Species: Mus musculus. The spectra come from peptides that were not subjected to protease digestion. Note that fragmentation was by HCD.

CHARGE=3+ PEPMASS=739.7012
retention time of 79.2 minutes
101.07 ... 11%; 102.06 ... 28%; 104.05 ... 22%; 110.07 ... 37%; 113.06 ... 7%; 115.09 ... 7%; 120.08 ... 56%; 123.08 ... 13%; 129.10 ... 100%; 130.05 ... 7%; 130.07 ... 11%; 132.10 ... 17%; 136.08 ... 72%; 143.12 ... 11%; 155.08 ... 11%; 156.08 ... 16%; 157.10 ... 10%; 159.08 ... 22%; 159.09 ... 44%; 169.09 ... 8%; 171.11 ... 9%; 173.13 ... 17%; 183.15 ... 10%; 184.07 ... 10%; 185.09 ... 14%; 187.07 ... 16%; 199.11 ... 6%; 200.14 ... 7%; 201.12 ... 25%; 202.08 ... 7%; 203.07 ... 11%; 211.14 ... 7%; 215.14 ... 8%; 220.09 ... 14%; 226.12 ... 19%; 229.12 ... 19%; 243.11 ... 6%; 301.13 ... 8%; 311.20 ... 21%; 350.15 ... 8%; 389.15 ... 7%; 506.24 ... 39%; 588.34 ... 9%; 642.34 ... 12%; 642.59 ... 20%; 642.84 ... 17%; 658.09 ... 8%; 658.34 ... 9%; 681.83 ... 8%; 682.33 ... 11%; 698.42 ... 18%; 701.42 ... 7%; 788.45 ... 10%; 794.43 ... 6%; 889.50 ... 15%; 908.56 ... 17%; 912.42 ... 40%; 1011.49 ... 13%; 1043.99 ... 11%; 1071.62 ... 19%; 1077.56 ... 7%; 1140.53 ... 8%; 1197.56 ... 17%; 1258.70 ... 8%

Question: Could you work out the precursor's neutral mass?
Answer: 2216.082 Da. Working: subtract the proton mass 1.00728 from the m/z, then multiply by 3.

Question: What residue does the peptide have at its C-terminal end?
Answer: It is leucine or isoleucine (L/I).

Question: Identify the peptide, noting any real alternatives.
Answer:
#1 [Acetyl]-SYGRPPPDVEGMTSLKVDNL, firm

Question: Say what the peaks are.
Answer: 102.06 is a1+; 104.05 is Imm-M; 130.05 is b1+; 132.10 is y1+; 136.08 is Imm-Y; 229.12 is y2-NH3+; 506.24 is b4+; 588.34 is y5+; 682.33 is b6-H2O+; 701.42 is y6+; 788.45 is y7+; 889.50 is y8+; 912.42 is b8+; 1011.49 is b9+; 1077.56 is y10+; 1140.53 is b10+; 1197.56 is b11+